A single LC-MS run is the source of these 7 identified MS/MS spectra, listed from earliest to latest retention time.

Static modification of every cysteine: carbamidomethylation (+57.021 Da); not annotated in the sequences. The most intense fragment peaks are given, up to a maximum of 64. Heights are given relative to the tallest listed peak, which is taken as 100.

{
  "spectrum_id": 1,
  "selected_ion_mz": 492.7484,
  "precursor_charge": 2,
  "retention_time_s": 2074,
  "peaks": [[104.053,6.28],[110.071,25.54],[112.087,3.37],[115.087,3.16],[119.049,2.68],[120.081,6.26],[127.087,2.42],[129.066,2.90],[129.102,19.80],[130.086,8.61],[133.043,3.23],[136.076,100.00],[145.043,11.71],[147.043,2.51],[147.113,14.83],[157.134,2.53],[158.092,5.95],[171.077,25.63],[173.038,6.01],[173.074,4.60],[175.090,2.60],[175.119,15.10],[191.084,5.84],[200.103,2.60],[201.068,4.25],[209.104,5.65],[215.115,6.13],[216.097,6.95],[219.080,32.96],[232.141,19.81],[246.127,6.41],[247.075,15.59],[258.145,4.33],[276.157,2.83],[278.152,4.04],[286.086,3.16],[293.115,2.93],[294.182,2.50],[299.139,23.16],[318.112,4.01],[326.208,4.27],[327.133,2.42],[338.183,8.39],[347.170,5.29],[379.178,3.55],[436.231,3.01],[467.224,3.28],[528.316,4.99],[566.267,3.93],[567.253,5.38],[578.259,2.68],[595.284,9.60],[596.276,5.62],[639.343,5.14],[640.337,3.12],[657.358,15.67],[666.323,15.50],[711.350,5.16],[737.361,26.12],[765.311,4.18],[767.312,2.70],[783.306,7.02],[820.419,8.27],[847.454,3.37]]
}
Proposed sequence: HANLCLEK
Match probability: 0.90
Modifications: only the fixed ones | Share of listed intensity explained: 15% | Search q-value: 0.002 | From protein: protein O-GlcNAc transferase (A0A8R2AIZ8)
Ion assignments: 110.071 [H immonium], 129.102 [y1-H2O], 147.113 [y1], 130.086 [y1-NH3], 209.104 [b2], 258.145 [y2-H2O], 133.043 [C(cam) immonium], 436.231 [b4], 276.157 [y2], 578.259 [b5-H2O]

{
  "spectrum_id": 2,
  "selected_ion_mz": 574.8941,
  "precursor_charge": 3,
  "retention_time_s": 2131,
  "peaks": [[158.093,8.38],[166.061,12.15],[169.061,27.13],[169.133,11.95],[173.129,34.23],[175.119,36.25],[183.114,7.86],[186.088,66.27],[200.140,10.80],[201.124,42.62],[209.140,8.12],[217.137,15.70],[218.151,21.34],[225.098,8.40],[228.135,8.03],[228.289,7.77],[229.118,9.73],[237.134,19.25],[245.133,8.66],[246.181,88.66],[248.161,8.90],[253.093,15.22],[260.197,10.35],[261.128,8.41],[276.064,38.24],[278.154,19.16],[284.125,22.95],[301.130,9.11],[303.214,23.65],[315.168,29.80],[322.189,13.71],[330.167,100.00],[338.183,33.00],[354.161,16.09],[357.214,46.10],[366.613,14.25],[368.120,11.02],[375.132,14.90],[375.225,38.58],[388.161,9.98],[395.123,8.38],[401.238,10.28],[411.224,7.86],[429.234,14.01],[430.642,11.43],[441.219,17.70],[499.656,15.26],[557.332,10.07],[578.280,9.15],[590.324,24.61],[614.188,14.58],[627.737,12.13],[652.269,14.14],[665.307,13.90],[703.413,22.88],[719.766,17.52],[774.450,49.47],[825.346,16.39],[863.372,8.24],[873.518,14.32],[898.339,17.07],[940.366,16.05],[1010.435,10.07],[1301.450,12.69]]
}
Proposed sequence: GQVHDDMDCSHYMK
Match probability: 0.99
Modifications: only the fixed ones | Share of listed intensity explained: 22% | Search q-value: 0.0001 | From protein: Methionine aminopeptidase 2 (A0A8R2AKR1)
Ion assignments: 186.088 [b2], 169.061 [b2-NH3], 278.154 [y2], 441.219 [y3], 719.766 [y11++], 898.339 [b8], 825.346 [y6], 940.366 [y7], 652.269 [b6], 665.307 [y5], 1301.450 [y10], 368.120 [int HDD], 388.161 [int SHY], 578.280 [y4], 261.128 [y2-NH3], 158.093 [a2]

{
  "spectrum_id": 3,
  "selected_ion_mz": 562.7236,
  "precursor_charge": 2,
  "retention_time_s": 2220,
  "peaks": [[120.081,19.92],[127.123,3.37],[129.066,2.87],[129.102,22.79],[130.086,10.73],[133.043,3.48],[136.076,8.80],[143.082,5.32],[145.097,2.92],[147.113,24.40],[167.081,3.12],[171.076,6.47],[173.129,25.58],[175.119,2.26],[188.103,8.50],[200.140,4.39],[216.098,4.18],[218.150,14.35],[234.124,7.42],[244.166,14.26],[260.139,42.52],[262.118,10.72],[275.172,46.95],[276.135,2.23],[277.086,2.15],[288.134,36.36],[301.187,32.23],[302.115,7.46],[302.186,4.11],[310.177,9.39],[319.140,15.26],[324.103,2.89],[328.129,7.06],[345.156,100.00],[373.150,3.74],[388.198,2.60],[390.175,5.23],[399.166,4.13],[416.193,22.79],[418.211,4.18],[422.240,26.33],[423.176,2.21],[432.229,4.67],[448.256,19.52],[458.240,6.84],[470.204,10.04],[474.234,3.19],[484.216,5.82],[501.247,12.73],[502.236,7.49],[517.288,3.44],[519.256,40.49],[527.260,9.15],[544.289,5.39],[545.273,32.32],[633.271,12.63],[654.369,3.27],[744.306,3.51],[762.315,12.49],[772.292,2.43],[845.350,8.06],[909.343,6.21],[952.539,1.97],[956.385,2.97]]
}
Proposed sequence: NTM[+15.9949]EYCYK
Match probability: 0.90
Modifications: oxidation on M3 | Share of listed intensity explained: 19% | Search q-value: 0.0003
Ion assignments: 147.113 [y1], 129.102 [y1-H2O], 633.271 [y4], 762.315 [y5], 130.086 [y1-NH3], 470.204 [y3], 310.177 [y2], 136.076 [Y immonium], 188.103 [a2], 845.350 [y6-CH4SO], 909.343 [y6], 216.098 [b2], 373.150 [y5-NH3++], 744.306 [y5-H2O], 133.043 [C(cam) immonium]

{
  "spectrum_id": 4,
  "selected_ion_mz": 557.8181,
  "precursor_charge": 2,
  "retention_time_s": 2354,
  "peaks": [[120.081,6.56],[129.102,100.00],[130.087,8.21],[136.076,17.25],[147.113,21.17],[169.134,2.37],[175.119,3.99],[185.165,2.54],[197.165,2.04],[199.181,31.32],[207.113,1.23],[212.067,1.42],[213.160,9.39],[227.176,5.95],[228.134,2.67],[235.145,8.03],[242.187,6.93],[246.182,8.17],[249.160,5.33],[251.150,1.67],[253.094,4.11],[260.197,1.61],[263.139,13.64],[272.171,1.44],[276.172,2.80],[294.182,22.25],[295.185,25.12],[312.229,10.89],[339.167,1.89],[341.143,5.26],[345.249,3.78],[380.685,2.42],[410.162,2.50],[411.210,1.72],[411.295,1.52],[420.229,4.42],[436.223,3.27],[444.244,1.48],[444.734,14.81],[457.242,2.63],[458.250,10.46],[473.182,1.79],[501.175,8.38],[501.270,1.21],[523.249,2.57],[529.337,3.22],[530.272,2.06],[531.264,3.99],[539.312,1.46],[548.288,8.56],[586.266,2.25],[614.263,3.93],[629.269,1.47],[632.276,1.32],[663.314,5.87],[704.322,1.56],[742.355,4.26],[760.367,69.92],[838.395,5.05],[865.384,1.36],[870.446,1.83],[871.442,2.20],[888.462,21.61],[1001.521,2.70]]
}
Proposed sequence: IIKPDQCIK
Match probability: 0.99
Modifications: only the fixed ones | Share of listed intensity explained: 62% | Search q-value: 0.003 | From protein: Transferrin (692564, O97158)
Ion assignments: 129.102 [y1-H2O], 760.367 [y6], 199.181 [a2], 888.462 [y7], 147.113 [y1], 444.734 [y7++], 548.288 [y4], 501.175 [int PDQC], 130.087 [y1-NH3], 242.187 [y2-H2O], 227.176 [b2], 663.314 [y5], 341.143 [int PDQ], 420.229 [y3], 742.355 [y6-H2O], 531.264 [y4-NH3], 614.263 [int PDQCI], 436.223 [y7-NH3++], 380.685 [y6++], 871.442 [y7-NH3], 870.446 [y7-H2O], 260.197 [y2]

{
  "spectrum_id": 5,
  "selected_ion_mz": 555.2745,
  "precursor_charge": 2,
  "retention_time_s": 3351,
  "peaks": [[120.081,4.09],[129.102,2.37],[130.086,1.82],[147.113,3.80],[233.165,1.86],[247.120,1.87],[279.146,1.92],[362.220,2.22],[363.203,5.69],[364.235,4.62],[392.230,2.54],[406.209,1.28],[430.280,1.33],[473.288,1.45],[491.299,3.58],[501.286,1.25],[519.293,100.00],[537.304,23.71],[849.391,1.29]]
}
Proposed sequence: FLSHEYWK
Match probability: 0.90
Modifications: none | Share of listed intensity explained: 9% | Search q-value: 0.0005 | From protein: Glucose-methanol-choline oxidoreductase N-terminal domain-containing protein (A0A8R2LYU6)
Ion assignments: 120.081 [F immonium], 147.113 [y1], 129.102 [y1-H2O], 233.165 [a2], 130.086 [y1-NH3], 849.391 [y6]

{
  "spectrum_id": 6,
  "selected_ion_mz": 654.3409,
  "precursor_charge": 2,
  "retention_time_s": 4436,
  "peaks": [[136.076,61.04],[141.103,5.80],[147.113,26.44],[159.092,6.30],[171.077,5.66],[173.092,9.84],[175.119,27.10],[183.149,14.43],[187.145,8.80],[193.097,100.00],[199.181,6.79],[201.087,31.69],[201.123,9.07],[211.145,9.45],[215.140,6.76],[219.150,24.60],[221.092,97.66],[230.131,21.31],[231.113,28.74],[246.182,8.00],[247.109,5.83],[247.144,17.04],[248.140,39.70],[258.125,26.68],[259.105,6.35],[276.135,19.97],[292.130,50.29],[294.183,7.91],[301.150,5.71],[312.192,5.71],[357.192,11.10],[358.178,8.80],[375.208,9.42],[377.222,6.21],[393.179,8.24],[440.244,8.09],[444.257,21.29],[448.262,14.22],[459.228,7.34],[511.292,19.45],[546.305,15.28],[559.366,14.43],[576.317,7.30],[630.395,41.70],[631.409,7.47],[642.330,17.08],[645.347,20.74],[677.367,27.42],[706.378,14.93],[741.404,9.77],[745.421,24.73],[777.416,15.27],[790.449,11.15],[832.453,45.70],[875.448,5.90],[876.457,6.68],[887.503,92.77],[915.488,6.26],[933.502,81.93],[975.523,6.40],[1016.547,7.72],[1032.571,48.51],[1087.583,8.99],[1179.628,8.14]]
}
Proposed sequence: GYAEPLTQAMVK
Match probability: 0.90
Modifications: none | Share of listed intensity explained: 44% | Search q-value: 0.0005
Ion assignments: 193.097 [a2], 221.092 [b2], 887.503 [y8], 136.076 [Y immonium], 292.130 [b3], 677.367 [y6], 147.113 [y1], 444.257 [y8++], 511.292 [int PLTQA], 642.330 [int PLTQAM], 448.262 [y4], 790.449 [y7], 1087.583 [y10], 246.182 [y2], 294.183 [int PLT-H2O], 1016.547 [y9], 576.317 [y5], 377.222 [y3], 301.150 [int TQA], 312.192 [int PLT]
Probable co-eluting peptide: QFVTSDAGTIIR, 2+, precursor 654.35. Ions: 175.119 [y1], 276.135 [b2], 630.395 [y6], 745.421 [y7], 832.453 [y8], 933.502 [y9], 1032.571 [y10]

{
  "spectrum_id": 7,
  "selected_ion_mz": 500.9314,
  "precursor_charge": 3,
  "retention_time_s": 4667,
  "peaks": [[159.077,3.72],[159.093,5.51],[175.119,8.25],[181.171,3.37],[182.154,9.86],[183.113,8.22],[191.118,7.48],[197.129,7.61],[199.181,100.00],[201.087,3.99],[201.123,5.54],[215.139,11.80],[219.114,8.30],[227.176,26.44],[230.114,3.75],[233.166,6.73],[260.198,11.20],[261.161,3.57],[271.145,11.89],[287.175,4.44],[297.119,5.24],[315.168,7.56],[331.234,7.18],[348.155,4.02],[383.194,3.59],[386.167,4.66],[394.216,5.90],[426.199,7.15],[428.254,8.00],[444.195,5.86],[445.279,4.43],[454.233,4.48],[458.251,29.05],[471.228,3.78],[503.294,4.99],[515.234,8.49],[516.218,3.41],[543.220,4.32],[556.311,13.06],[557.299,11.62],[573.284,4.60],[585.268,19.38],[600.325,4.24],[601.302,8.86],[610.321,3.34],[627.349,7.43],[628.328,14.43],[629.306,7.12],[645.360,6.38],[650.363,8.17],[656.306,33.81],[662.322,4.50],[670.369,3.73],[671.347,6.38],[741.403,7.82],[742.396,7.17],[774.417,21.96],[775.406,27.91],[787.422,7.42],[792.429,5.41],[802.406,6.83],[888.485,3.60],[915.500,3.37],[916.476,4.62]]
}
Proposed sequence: EILSAAEHFSQIR
Match probability: 0.90
Modifications: none | Share of listed intensity explained: 8% | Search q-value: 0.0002 | From protein: RING-type domain-containing protein (A0A8R2AK71)
Ion assignments: 215.139 [a2], 175.119 [y1], 650.363 [y5], 787.422 [y6], 394.216 [y6++], 503.294 [y4], 573.284 [y10++]

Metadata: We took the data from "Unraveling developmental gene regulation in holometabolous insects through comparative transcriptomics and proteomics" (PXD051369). Sample species: Bombyx mori. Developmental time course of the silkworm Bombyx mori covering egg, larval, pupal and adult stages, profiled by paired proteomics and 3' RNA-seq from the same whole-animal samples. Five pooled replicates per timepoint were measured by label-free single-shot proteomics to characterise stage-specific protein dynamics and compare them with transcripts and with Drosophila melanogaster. Conditions of this sample: material: whole animal; time: egg, freshly laid (white); stage: egg. The proteins were cleaved with trypsin. Peptides were fragmented with HCD and the spectra were recorded on Orbitrap Exploris 480.